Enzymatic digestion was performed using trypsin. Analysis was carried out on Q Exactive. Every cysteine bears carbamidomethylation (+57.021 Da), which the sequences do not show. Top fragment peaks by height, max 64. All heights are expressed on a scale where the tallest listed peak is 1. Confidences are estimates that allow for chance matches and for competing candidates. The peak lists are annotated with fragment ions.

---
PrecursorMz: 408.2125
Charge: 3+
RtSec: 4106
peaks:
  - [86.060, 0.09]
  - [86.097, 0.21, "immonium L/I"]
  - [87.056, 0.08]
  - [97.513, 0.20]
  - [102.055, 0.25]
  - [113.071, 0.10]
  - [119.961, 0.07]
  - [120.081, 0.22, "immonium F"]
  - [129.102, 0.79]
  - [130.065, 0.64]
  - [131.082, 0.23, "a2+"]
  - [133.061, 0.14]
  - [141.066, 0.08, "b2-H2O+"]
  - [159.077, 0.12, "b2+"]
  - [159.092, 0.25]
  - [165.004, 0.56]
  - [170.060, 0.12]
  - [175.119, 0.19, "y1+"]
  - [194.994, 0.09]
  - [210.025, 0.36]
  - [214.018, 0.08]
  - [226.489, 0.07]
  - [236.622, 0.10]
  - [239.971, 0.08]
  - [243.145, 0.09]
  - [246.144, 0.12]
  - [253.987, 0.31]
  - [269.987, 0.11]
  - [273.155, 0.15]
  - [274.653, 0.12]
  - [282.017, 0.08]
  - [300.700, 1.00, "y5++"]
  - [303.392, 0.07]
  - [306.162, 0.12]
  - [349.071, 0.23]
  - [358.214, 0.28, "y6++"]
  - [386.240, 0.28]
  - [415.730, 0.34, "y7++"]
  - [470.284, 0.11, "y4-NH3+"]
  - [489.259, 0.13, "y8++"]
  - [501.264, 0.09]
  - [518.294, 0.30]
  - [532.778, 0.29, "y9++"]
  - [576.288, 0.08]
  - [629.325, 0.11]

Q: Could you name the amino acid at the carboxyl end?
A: Arginine [R].

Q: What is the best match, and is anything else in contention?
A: GTSFDN(deam)LGVRR (probable, 95%)

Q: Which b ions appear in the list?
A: b2.

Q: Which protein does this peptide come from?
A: Uncharacterized protein (C3747_7g324, A0A2V2XHM1, Trypanosoma cruzi), residues 51 to 61 (not unique: other genes encoding it, 2).

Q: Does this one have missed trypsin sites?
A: The sequence shows 1: after R10.